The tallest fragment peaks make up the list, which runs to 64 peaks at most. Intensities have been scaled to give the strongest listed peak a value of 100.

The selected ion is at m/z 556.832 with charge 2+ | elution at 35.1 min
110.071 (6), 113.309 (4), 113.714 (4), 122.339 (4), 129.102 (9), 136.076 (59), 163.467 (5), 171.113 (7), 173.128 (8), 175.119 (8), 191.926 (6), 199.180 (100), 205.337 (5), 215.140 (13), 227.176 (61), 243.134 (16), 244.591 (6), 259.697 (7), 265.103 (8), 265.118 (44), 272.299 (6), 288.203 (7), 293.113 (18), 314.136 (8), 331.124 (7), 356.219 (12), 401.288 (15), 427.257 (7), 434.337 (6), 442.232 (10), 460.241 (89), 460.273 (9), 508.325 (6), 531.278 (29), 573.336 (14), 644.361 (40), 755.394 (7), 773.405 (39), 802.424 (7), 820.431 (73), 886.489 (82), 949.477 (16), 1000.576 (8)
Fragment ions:
ion	m/z
y1-H2O	129.102
a2	199.180
internal LE-CO	215.140
b2	227.176
internal LE	243.134
internal PTD	314.136
internal ILE	356.219
internal LELA	427.257
y4-H2O	442.232
y4	460.241
y5	531.278
y6	644.361
y7-H2O	755.394
y7	773.405
y8	886.489
Proposed peptide: IILELAPTDK (confidence 99%)
Monoisotopic mass: 1111.6489 Da
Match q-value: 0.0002
Species: Flavobacterium johnsoniae
Measured neutral mass: 1111.649 Da

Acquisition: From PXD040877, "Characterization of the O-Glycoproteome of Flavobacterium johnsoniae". The sample material stems from Flavobacterium johnsoniae UW101. Sample conditions: strain: UW101; extract: SDS-PAGE gel bands, trypsin digest. Peptides were produced with trypsin as the protease. The instrument was Orbitrap Fusion Lumos.